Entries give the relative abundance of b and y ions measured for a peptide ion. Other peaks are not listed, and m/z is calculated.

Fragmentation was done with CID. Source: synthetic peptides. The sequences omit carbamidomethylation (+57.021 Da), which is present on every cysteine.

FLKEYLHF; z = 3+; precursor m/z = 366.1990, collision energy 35
166.086: 110 (y1)
259.652: 60 (b4++)
261.160: 110 (b2)
290.150: 40 (y4++)
303.145: 70 (y2)
341.184: 30 (b5++)
389.255: 10 (b3)
416.229: 140 (y3)
418.719: 679 (y6++)
466.255: 290 (b7++)
475.261: 999 (y7++)
518.297: 20 (b4)
579.293: 80 (y4)
708.335: 70 (y5)
794.445: 20 (b6)

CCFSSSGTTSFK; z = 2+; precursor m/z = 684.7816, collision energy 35
294.181: 50 (y2)
321.069: 340 (b2)
381.213: 90 (y3)
451.217: 40 (y9++)
468.137: 350 (b3)
482.261: 110 (y4)
524.751: 30 (y10++)
555.169: 140 (b4)
583.309: 70 (y5)
604.766: 40 (y11++)
640.330: 290 (y6)
642.201: 70 (b5)
727.362: 330 (y7)
729.233: 30 (b6)
786.255: 20 (b7)
814.394: 480 (y8)
887.302: 20 (b8)
901.426: 919 (y9)
988.350: 20 (b9)
1048.495: 999 (y10)
1075.382: 20 (b10)
1208.525: 20 (y11)
1222.450: 20 (b11)

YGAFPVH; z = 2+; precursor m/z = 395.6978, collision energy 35
156.077: 127 (y1)
221.092: 825 (b2)
255.145: 16 (y2)
285.655: 48 (y5++)
292.129: 650 (b3)
352.198: 666 (y3)
439.198: 254 (b4)
499.266: 999 (y4)
570.303: 967 (y5)
627.325: 571 (y6)
635.319: 95 (b6)